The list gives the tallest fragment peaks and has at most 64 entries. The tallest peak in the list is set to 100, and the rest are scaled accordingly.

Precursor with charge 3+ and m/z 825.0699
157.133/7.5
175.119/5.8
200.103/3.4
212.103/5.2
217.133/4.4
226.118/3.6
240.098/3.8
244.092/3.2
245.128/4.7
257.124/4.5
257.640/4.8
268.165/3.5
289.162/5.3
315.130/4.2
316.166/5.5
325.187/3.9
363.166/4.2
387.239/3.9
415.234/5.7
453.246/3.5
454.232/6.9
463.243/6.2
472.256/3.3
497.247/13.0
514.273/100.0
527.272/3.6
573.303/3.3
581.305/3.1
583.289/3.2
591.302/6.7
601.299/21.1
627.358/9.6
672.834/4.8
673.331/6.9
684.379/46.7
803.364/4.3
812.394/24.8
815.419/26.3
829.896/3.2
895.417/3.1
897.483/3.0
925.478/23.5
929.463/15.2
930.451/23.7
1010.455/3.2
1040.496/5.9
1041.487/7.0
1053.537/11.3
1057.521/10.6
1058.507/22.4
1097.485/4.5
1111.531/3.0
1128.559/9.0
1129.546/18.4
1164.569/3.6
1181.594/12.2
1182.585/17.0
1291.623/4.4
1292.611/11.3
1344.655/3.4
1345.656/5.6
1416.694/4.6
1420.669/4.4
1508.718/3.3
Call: FPAVGEPNIQQYAQN(deam)MGLPQNR, more likely than not; or FPAVGEPNIQQYAQ(deam)NMGLPQNR, less likely
The doubt is over which residue is modified.
Fragment ions, taking the likeliest candidate: 175.119 is y(1) | 200.103 is int AQ | 212.103 is int PN | 217.133 is a(2) | 226.118 is int PQ | 244.092 is int QN(deam) | 245.128 is b(2) | 257.124 is int QQ | 257.640 is y(4)^2 | 268.165 is int PAV | 289.162 is y(2) | 315.130 is int AQN(deam) | 316.166 is b(3) | 325.187 is int PNI | 363.166 is int QYA | 387.239 is a(4) | 415.234 is b(4) | 453.246 is int PNIQ | 454.232 is int EPNI | 472.256 is b(5) | 497.247 is y(4)-NH3 | 514.273 is y(4) | 573.303 is a(6) | 581.305 is int PNIQQ | 583.289 is b(6)-H2O | 601.299 is b(6) | 627.358 is y(5) | 684.379 is y(6) | 812.394 is b(8) | 815.419 is y(7) | 897.483 is a(9) | 925.478 is b(9) | 930.451 is y(8) | 1041.487 is y(9)-NH3 | 1053.537 is b(10) | 1058.507 is y(9) | 1129.546 is y(10) | 1164.569 is b(11)-NH3 | 1181.594 is b(11) | 1292.611 is y(11) | 1344.655 is b(12) | 1345.656 is b(12) M+1 | 1420.669 is y(12)

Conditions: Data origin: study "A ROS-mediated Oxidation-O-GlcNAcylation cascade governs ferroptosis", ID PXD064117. Organism: Homo sapiens. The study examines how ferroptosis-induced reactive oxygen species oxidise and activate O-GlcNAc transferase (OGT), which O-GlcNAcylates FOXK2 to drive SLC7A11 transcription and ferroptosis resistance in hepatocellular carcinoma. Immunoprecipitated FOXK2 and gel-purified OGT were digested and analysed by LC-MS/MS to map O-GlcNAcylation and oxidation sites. Experimental condition: material: gel band of OGT protein; extract: SDS-PAGE in-gel trypsin digest. Enzyme used for proteolysis: trypsin. The instrument in this experiment was Orbitrap Fusion Lumos; ions were fragmented by HCD.